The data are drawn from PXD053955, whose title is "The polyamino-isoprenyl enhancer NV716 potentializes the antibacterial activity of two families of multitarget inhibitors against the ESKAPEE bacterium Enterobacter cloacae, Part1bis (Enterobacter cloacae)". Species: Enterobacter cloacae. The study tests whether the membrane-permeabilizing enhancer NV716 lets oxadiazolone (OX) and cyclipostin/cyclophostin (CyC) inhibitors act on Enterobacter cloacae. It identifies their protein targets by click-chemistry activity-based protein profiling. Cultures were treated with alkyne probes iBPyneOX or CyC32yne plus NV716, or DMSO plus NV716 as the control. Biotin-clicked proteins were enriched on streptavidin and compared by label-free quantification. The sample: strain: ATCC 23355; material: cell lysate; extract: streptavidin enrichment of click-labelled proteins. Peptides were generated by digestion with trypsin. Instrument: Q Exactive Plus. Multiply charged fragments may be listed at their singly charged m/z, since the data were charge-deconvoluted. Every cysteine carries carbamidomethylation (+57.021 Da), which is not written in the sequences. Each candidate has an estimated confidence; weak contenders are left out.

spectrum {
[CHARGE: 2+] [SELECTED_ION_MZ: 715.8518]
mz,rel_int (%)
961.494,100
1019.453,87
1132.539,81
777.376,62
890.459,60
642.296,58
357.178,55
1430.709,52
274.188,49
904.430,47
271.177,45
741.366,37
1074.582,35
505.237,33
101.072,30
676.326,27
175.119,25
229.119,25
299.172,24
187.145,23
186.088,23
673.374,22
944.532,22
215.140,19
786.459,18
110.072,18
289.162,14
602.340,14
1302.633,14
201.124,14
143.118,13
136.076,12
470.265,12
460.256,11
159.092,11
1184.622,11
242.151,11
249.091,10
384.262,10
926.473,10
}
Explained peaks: 101.072 is a2, 110.072 is imm H, 136.076 is imm Y, 175.119 is y1, 186.088 is b3, 201.124 is LD-CO internal, 229.119 is LD internal, 242.151 is AGL internal, 271.177 is a4, 289.162 is y2, 299.172 is b4, 505.237 is y4, 642.296 is y5, 741.366 is y6, 904.430 is y7, 926.473 is b9, 1019.453 is y8, 1132.539 is y9, 1430.709 is precursor
Match: GAGLLDYVHSENR - almost certain, 99%
Elemental formula: C61H95N19O21
Monoisotopic mass: 1429.6950 Da
Bond coverage: 9 of 12
Observed mass: 1429.689 Da